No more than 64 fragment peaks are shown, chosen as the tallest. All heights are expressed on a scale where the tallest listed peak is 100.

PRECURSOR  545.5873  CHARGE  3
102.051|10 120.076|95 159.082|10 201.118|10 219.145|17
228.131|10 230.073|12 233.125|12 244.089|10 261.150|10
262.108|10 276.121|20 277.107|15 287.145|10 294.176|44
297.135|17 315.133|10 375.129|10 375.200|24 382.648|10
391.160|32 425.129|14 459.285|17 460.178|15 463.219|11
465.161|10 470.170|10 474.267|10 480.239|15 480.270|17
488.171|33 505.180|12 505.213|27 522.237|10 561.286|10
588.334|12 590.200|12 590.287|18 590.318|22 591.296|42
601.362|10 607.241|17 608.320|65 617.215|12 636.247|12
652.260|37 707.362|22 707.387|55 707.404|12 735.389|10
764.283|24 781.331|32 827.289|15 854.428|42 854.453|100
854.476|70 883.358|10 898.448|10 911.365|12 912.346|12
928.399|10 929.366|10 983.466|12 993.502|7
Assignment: FQDNFEFVQWFK
Est. probability: 0.99
Modified residues: none | Mass error: -10.1 ppm | Bond coverage: 8 of 11 | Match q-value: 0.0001 | Protein's organism: Homo sapiens | Observed mass: 1633.740 Da | Order taken from the database: F1-D3, F11-K12
Labelled peaks: 294.176 y2, 375.200 int(FVQ), 391.160 b3, 480.270 y3, 488.171 b4-17, 505.213 b4, 561.286 int(FVQW), 591.296 y4-17, 608.320 y4, 652.260 b5, 707.387 y5, 764.283 b6-17, 854.453 y6, 911.365 b7-17, 928.399 b7

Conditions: The biological material was derived from Homo sapiens. Recorded for this sample: strain: 201B7 induced pluripotent stem cell line (passage 32); material: cell lysate tryptic digest. The enzyme used for digestion was trypsin. These spectra were measured on TripleTOF 5600.